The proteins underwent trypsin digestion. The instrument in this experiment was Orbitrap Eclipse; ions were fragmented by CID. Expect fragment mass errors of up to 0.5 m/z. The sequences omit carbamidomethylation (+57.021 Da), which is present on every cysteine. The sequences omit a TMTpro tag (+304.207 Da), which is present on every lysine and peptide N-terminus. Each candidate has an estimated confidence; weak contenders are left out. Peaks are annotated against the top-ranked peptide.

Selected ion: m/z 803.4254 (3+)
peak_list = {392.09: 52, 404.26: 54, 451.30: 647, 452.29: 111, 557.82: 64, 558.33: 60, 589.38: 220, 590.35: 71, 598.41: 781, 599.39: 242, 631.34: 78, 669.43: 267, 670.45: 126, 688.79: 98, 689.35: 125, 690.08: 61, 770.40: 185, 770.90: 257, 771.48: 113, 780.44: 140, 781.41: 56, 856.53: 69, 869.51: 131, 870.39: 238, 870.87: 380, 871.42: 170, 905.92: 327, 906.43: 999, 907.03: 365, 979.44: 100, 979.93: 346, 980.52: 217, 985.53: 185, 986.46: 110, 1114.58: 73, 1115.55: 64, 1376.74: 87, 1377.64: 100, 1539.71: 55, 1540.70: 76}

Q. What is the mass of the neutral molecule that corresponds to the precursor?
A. 2407.254 Da, where the mass equals 3 times (m/z − 1.00728).

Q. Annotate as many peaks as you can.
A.
451.30,y1+ +K
598.41,y2+ +F
669.43,y3+ +A
869.51,y5+ +AE
404.26,b1+ +V
589.38,b3+ +AN
856.53,b6+ +PLG
985.53,b7+ +E
1114.58,b8+ +E
557.82,b8++
631.34,b9++ +F
1376.74,b10+ +D
689.35,b10++
1539.71,b11+ +Y
770.40,b11++
870.87,b13++ +AE
906.43,b14++ +A
979.93,b15++ +F
780.44,y4-H2O+
452.29,y1+ 13C
590.35,b3+ 13C
599.39,y2+ 13C
670.45,y3+ 13C
986.46,b7+ 13C
1115.55,b8+ 13C

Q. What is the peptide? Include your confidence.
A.
* VANPLGEEFDYAEAFK, 0.99